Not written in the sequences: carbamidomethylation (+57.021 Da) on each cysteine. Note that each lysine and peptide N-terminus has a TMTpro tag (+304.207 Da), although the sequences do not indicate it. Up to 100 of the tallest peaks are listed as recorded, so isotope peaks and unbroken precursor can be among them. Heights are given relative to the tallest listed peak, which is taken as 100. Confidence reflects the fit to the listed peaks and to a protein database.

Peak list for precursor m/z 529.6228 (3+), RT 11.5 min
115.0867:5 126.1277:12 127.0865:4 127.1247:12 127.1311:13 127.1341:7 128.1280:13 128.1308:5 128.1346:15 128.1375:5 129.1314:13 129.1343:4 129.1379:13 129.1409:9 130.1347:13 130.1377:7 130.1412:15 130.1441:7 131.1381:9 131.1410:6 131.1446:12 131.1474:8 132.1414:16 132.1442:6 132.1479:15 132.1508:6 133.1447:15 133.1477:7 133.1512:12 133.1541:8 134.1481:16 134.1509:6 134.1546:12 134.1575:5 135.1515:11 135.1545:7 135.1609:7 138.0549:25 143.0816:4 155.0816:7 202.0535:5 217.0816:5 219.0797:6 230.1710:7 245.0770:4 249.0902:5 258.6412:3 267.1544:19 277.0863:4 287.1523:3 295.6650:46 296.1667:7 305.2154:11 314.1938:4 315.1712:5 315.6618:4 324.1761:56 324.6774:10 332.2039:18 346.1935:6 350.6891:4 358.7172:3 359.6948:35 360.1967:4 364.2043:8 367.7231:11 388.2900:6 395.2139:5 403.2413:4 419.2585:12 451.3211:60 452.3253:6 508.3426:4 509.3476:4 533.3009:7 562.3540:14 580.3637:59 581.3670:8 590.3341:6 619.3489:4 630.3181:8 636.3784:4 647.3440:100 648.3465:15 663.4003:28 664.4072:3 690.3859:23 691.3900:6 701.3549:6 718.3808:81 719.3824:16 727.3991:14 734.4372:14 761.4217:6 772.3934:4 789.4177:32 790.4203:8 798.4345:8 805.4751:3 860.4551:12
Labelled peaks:
451.3211 → y1 +K
580.3637 → y2 +E
727.3991 → y3 +M[+15.9949]
364.2043 → y3²⁺
798.4345 → y4 +A
419.2585 → b1 +N
533.3009 → b2 +N
647.3440 → b4 +GG
718.3808 → b5 +A
789.4177 → b6 +A
860.4551 → b7 +A
562.3540 → y2-H2O
663.4003 → y3-CH4SO
332.2039 → y3-CH4SO²⁺
734.4372 → y4-CH4SO
805.4751 → y5-CH4SO
630.3181 → b4-NH3
701.3549 → b5-NH3
772.3934 → b6-NH3
619.3489 → a4
690.3859 → a5
761.4217 → a6
115.0867 → internal-AA-CO
143.0816 → internal-AA
219.0797 → internal-AM[+15.9949]
249.0902 → internal-M[+15.9949]E-CO
277.0863 → internal-M[+15.9949]E
305.2154 → cleaved tag
126.1277 → reporter ion
127.1247 → reporter ion
127.1311 → reporter ion
127.1341 → reporter ion
128.1280 → reporter ion
128.1308 → reporter ion
128.1346 → reporter ion
128.1375 → reporter ion
129.1314 → reporter ion
129.1343 → reporter ion
129.1379 → reporter ion
129.1409 → reporter ion
130.1347 → reporter ion
130.1377 → reporter ion
130.1412 → reporter ion
130.1441 → reporter ion
131.1381 → reporter ion
131.1410 → reporter ion
131.1446 → reporter ion
131.1474 → reporter ion
132.1414 → reporter ion
132.1442 → reporter ion
132.1479 → reporter ion
132.1508 → reporter ion
133.1447 → reporter ion
133.1477 → reporter ion
133.1512 → reporter ion
133.1541 → reporter ion
134.1481 → reporter ion
134.1509 → reporter ion
134.1546 → reporter ion
134.1575 → reporter ion
135.1515 → reporter ion
135.1545 → reporter ion
135.1609 → reporter ion
452.3253 → y1 isotope
581.3670 → y2 isotope
648.3465 → b4 isotope
664.4072 → y3-CH4SO isotope
691.3900 → a5 isotope
719.3824 → b5 isotope
790.4203 → b6 isotope
Match: NNGGAAAM[+15.9949]EK
Probability correct: 90%
Mods: oxidation on M8; Precursor mass error: +5.4 ppm; Explained intensity: 76%; Organism: Homo sapiens; Precursor neutral mass: 1585.847 Da; Order not shown by the fragments: none

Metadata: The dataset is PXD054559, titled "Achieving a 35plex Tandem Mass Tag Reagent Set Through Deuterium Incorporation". The sample comes from Homo sapiens. Peptides were produced with trypsin as the protease. Fragmented using HCD.